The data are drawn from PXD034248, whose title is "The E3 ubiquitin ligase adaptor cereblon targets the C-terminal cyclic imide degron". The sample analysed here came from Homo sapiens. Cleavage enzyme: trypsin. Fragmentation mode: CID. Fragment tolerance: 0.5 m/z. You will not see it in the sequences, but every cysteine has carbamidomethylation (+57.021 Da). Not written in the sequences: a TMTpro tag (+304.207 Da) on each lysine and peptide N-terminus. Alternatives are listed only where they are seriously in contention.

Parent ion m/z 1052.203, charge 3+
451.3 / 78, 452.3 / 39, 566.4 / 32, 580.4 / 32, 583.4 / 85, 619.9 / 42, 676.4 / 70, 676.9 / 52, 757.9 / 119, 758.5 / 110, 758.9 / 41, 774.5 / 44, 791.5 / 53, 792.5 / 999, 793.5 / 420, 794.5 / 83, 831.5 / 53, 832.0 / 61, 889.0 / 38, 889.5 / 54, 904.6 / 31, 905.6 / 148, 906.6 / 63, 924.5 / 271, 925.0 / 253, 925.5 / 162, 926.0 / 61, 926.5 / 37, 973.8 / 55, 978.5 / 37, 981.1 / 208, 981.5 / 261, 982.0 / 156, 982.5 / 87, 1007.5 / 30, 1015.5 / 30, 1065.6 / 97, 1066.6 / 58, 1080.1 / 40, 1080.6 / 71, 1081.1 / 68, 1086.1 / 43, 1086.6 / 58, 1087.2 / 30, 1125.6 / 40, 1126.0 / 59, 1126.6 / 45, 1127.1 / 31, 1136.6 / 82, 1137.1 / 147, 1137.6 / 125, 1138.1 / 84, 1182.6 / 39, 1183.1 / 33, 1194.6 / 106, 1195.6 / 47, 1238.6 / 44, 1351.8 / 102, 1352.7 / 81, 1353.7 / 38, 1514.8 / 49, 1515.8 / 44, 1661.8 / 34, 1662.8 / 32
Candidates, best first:
1) FMPIMQWLYFDALECLPEDK (99%)
Molecular formula: C135[13C]14H222N26[15N]4O38S3 | Theoretical neutral mass: 3153.5875 Da | Bonds covered: 13 of 19 | Protein: Ubiquitin-like modifier-activating enzyme 1 (UBA1, P22314) | Position in protein: 417-436 | Organism: Homo sapiens | Neutral mass: 3153.587 Da | Residues whose order the peaks leave open: P3-W7, A12-L13, P17-E18
Fragment annotation: 792.5 [y4+], 924.5 [b5+ or b12++], 981.1 [b13++], 905.6 [y5+], 757.9 [b9++], 1194.6 [y7+], 1351.8 [b8+], 1065.6 [y6+], 583.4 [b2+], 451.3 [y1+], 1066.6 [y6+ isotope], 831.5 [b10++], 1514.8 [b9+], 1195.6 [y7+ isotope], 1238.6 [b7+], 1515.8 [b9+ isotope], 774.5 [y4-H2O+], 1125.6 [b15++], 452.3 [b1+], 889.0 [b11++], 1661.8 [b10+], 566.4 [y2+], 1662.8 [b10+ isotope]